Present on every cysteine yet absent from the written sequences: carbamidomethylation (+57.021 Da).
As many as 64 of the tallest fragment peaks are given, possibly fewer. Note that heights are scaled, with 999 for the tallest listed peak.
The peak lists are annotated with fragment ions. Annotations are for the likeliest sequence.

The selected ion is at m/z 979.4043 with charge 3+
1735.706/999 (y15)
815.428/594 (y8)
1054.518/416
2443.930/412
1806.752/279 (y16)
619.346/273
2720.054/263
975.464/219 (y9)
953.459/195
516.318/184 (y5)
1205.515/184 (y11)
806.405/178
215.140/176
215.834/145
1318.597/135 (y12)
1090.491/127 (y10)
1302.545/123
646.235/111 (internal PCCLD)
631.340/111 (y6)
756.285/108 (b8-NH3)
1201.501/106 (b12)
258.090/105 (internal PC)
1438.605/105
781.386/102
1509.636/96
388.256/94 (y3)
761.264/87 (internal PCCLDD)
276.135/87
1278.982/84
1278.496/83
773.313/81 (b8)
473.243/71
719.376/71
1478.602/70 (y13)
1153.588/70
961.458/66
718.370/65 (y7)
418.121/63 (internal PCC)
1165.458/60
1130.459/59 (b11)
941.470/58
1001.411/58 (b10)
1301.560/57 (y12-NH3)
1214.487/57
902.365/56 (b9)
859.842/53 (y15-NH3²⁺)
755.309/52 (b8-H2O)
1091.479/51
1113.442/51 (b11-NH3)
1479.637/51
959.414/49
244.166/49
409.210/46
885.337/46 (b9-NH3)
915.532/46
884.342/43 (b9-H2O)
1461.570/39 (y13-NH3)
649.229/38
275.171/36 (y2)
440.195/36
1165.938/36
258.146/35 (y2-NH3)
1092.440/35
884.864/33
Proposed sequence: DNQSGDGVEVEAPCCLDDCPSDGALQK [confident]
PTMs: only the fixed ones
Chemical formula: C115H182N34O50S3
Calculated mass: 2935.1906 Da
Share of listed intensity explained: 54%
Source protein: Constitutive coactivator of PPAR-gamma-like protein 2 (fam120c, E9QJ40)
Neutral mass: 2935.191 Da
Order taken from the database: D1-V8, P13-C14, G23-A24, Q26-K27

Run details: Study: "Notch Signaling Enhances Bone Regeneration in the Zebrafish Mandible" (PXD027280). Origin (species): Danio rerio. Homogenized mandible tissue protein (200 µg) digested by FASP with LysC and trypsin, C18 desalted; nanoUPLC 180 min reversed-phase gradient on Q Exactive HF, positive ESI, Top15 data-dependent HCD. Sample details: material: regenerating mandible tissue. The digesting enzyme was trypsin. Note that the instrument was Q Exactive HF. Processing: isotope clusters collapsed and converted to charge 1; other peaks left as measured.